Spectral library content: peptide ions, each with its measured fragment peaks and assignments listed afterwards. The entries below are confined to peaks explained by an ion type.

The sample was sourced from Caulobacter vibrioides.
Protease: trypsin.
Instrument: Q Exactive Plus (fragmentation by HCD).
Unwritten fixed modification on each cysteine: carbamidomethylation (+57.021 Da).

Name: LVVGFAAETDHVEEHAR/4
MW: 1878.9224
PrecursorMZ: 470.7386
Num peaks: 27
157.10 158 int VG
173.09 143 int AE-CO
175.12 148 y1
177.10 378 int GF-CO
185.16 999 a2
191.12 84 int FA-CO
201.09 92 int AE
205.10 285 int GF
213.16 397 b2
219.11 95 int FA
246.16 47 y2
276.13 149 int GFA
383.22 169 y3
439.22 242 y7++
512.26 141 y4
547.25 231 y9++
602.77 84 y10-H2O++
603.27 110 y10-H2O++ iso1
611.78 198 y10++
641.30 287 y5
647.29 450 y11++
682.81 436 y12++
740.37 270 y6
784.86 271 y14++
877.43 180 y7
992.45 96 y8
1093.50 132 y9
Confidence in the match: 0.99

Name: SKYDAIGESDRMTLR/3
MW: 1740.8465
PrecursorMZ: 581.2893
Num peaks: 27
136.08 103 Imm-Y
157.13 60 int AI-CO
158.09 17 y1-NH3
159.08 88 int DA-CO
171.11 55 int IG
175.12 322 y1
185.13 24 int AI
187.07 25 int DA
198.12 75 b2-H2O
199.11 56 b2-NH3
216.13 230 b2
279.10 83 int YD
338.70 144 y5++
350.13 113 int YDA
361.19 65 b3-H2O
379.20 106 b3
439.73 87 y7++
532.76 141 y9++
552.28 21 y14+++
589.30 113 y10++
624.82 441 y11++
673.82 17 y12-NH3++
682.34 387 y12++
755.36 58 y13-NH3++
763.87 999 y13++
861.43 20 y7-NH3
1047.49 117 y9-NH3
Confidence in the match: 0.99

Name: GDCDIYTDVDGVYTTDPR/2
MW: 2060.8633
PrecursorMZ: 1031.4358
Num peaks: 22
173.06 33 b2
175.12 56 y1
254.16 14 y2-H2O
255.14 34 y2-NH3
272.17 999 y2
276.06 128 int DC
333.09 42 b3
389.15 43 int CDI
430.10 25 b4-H2O
448.11 135 b4
533.20 70 a5
561.20 82 b5
589.29 33 y5
724.26 15 b6
752.36 87 y6
908.45 101 y8
1023.47 81 y9
1122.54 55 y10
1237.57 62 y11
1338.62 112 y12
1501.67 153 y13
1614.75 26 y14
Confidence in the match: 0.99